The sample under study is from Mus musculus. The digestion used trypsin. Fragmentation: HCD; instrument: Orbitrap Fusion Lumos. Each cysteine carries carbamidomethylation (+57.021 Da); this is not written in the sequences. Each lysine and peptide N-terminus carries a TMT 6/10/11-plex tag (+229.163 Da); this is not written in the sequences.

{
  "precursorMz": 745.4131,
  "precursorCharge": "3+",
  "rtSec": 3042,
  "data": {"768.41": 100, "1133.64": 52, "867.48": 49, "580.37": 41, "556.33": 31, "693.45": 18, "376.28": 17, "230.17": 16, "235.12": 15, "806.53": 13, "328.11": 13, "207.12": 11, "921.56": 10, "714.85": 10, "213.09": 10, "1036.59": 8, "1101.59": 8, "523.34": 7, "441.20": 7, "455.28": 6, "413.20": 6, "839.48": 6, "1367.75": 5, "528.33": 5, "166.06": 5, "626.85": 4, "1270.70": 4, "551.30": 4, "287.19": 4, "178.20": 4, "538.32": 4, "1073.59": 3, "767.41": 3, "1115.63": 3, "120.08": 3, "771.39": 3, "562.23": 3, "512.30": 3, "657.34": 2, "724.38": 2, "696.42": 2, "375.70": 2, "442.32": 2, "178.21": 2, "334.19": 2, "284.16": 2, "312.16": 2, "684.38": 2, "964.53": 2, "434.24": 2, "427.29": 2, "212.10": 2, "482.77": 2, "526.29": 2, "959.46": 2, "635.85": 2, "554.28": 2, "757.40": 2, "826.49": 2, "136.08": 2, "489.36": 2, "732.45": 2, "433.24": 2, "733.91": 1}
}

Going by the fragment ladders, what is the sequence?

A neutral mass of 2233.217 Da follows from the precursor at m/z 745.4131 with charge 3+.

The y ladder begins at 19.018 (water plus a proton) and is read from the C-terminus:
y1 376.28: +357.26 = K(+229.16)
y2 523.34: +147.06 = F
y3 580.37: +57.03 = G
y4 693.45: +113.08 = L/I
y5 806.53: +113.08 = L/I
y6 921.56: +115.03 = D
y7 1036.59: +115.03 = D
y8 1133.64: +97.05 = P
y9 1270.70: +137.06 = H
y10 1367.75: +97.05 = P
The last y ion falls 866.47 short of MH+, which corresponds to an unresolved gap

b series, reading in from the N-terminus, initial value a proton (1.007):
b1 287.19: +286.18 = G with the terminal +229.16
b3 455.28: +168.09 = possibly A + P
b4 556.33: +101.05 = T
b6 768.41: +212.08 = possibly D + P
b7 867.48: +99.07 = V
b8 964.53: +97.05 = P
b9 1101.59: +137.06 = H

Combined: G(168.09 Da)T(212.08 Da)VPHPDDLLGFK. These steps give only the mass of each gap. L = Leu or Ile.

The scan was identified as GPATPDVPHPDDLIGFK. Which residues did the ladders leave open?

PA accounts for the 168.09 gap (calc. 168.090).
PD accounts for the 212.08 gap (calc. 212.080).
Total: 2233.215 Da calculated, 2233.217 Da from the precursor.

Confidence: 99%
Interpreted peaks:
| m/z | ion |
|---|---|
| 376.28 | y1 |
| 523.34 | y2 |
| 580.37 | y3 |
| 693.45 | y4 |
| 806.53 | y5 |
| 921.56 | y6 |
| 1036.59 | y7 |
| 1133.64 | y8 |
| 1270.70 | y9 |
| 635.85 | y9²⁺ |
| 1367.75 | y10 |
| 684.38 | y10²⁺ |
| 733.91 | y11²⁺ |
| 287.19 | b1 |
| 455.28 | b3 |
| 556.33 | b4 |
| 768.41 | b6 |
| 867.48 | b7 |
| 964.53 | b8 |
| 1101.59 | b9 |
| 551.30 | b9²⁺ |
| 657.34 | b11²⁺ |
| 714.85 | b12²⁺ |
| 771.39 | b13²⁺ |
| 1115.63 | y8-H2O |
| 626.85 | y9-H2O²⁺ |
| 538.32 | b4-H2O |
| 427.29 | a3 |
| 528.33 | a4 |
| 839.48 | a7 |
| 1073.59 | a9 |
| 207.12 | int PH-CO |
| 213.09 | int PD |
| 235.12 | int PH |
| 312.16 | int PDV |
| 328.11 | int PDD |
| 334.19 | int VPH |
| 413.20 | int TPDV |
| 441.20 | int PDDL |
| 554.28 | int PDDLI |
| 562.23 | int PHPDD |
| 120.08 | immonium F |
| 230.17 | intact tag |